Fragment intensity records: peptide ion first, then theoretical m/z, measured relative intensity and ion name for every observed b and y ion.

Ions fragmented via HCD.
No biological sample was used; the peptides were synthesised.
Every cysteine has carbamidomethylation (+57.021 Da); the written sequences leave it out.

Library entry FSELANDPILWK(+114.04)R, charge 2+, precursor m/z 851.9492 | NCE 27
175.119 11 y1
235.108 9 b2
364.150 22 b3
417.257 15 y2
463.782 3 y6²⁺
477.234 16 b4
548.271 9 b5
603.336 29 y3
613.836 3 y9²⁺
662.314 6 b6
670.378 8 y10²⁺
716.420 21 y4
734.899 5 y11²⁺
777.341 15 b7
778.415 5 y12²⁺
829.504 3 y5
926.557 100 y6
987.478 4 b9
1041.584 31 y7
1100.562 5 b10
1155.627 62 y8
1226.664 50 y9
1339.748 12 y10
1528.779 2 b12

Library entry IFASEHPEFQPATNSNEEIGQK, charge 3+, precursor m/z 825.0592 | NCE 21
147.113 4 y1
261.160 15 b2
332.197 16 b3
445.277 2 y4
509.744 2 y9²⁺
560.267 9 y10²⁺
574.320 2 y5
593.780 36 b10²⁺
642.306 16 b11²⁺
644.312 100 y12²⁺
677.825 26 b12²⁺
685.330 5 b6
703.362 2 y6
708.342 2 y13²⁺
728.349 18 b13²⁺
785.370 3 b14²⁺
817.405 12 y7
828.886 7 b15²⁺
885.908 2 b16²⁺
894.924 5 y16²⁺
904.437 15 y8
950.429 6 b17²⁺
963.453 2 y17²⁺
1014.950 9 b18²⁺
1018.480 20 y9
1058.494 6 b9
1071.492 14 y19²⁺
1107.009 34 y20²⁺
1119.528 32 y10
1164.032 2 b21²⁺
1180.543 9 y21²⁺
1186.553 66 b10
1190.565 4 y11
1287.618 29 y12
1354.643 6 b12

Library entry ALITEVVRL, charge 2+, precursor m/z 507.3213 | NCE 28
185.128 33 b2
288.203 4 y2
298.213 8 b3
358.719 3 y6²⁺
387.271 7 y3
399.260 4 b4
415.261 7 y7²⁺
486.340 15 y4
615.382 34 y5
716.430 100 y6
829.514 50 y7
942.598 1 y8

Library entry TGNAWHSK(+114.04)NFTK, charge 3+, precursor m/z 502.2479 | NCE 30
147.113 11 y1
159.076 28 b2
248.160 11 y2
273.119 7 b3
344.156 3 b4
395.229 4 y3
488.254 30 y7²⁺
581.294 31 y8²⁺
616.812 37 y9²⁺
629.292 2 b10²⁺
673.834 61 y10²⁺
679.815 4 b11²⁺
702.344 100 y11²⁺
751.410 6 y5
838.442 27 y6
975.501 21 y7
1161.580 3 y8

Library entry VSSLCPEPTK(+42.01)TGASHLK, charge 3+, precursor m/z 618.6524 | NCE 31
147.113 13 y1
187.108 19 b2
260.197 9 y2
274.140 3 b3
397.256 4 y3
442.253 9 y8²⁺
484.288 6 y4
492.777 2 y9²⁺
541.304 100 y10²⁺
547.254 7 b5
555.325 4 y5
605.825 3 y11²⁺
612.346 46 y6
654.351 91 y12²⁺
713.394 52 y7
734.367 64 y13²⁺
773.350 4 b7
834.425 10 y15²⁺
877.941 4 y16²⁺
883.500 25 y8
984.547 12 y9
1081.600 81 y10
1210.643 3 y11
1307.695 46 y12

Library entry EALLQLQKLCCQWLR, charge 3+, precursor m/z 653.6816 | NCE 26
175.119 5 y1
201.087 25 b2
288.203 3 y2
314.171 23 b3
381.689 1 y5²⁺
427.255 5 b4
461.705 3 y6²⁺
474.282 6 y3
518.247 2 y7²⁺
555.314 3 b5
582.294 20 y8²⁺
602.341 4 y4
646.324 30 y9²⁺
668.398 3 b6
702.866 95 y10²⁺
762.372 11 y5
766.895 100 y11²⁺
796.456 1 b7
823.437 63 y12²⁺
879.979 27 y13²⁺
915.497 3 y14²⁺
922.402 14 y6
1035.486 8 y7
1163.581 4 y8
1291.640 2 y9